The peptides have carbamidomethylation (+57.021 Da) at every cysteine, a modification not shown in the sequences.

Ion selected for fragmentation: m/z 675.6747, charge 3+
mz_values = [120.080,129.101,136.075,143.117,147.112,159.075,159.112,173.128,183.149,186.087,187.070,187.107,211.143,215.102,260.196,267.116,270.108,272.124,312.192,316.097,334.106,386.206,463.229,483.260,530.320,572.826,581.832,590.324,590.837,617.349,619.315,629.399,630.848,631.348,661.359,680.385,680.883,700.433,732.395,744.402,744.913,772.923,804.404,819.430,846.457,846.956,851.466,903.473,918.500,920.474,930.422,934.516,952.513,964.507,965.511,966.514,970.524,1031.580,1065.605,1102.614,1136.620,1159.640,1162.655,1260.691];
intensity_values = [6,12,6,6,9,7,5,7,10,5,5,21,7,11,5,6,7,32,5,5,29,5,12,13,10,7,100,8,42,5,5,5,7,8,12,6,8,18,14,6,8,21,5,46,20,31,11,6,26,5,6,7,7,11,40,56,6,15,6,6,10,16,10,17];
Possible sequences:
1. N[Deamidated]AM[Oxidation]FGGAVTGALVSAASNNKK 0.95
Molecular formula: C85H141N25O30S; Monoisotopic mass: 2023.9997 Da; Precursor mass error: +1.3 ppm; Share of listed intensity explained: 39%; Bonds covered: 15 of 20; From protein: Outer envelope pore protein 16, chloroplastic (OEP16, Q41050); Position in protein: 102-122; Organism: Pisum sativum; Observed mass: 2024.002 Da
Marked peaks: 147.112 -> y1, 590.324 -> y5, 661.359 -> y6, 732.395 -> y7, 819.430 -> y8, 918.500 -> y9, 1031.580 -> y10, 1102.614 -> y11, 1159.640 -> y12, 1260.691 -> y13, 630.848 -> y13++, 680.385 -> y14++, 744.402 -> y16++, 772.923 -> y17++, 846.457 -> y18++, 187.070 -> b2, 334.106 -> b3, 129.101 -> y1-H2O, 270.108 -> b3-CH4SO, 316.097 -> b3-H2O, 159.075 -> a2, 186.087 -> internal-GGA, 120.080 -> immonium F, 631.348 -> y13++ 13C, 680.883 -> y14++ 13C, 846.956 -> y18++ 13C

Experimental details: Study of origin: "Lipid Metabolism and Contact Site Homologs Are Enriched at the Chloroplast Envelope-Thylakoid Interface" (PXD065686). Organism: Lathyrus oleraceus. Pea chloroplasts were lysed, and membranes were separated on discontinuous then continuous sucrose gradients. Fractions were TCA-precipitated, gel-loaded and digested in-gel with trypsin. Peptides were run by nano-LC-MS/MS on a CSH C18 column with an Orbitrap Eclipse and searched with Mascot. Sample conditions: material: chloroplast membrane fraction; extract: sucrose gradient membrane fraction, in-gel tryptic digest. The sample was digested using trypsin. The instrument in this experiment was Orbitrap Eclipse.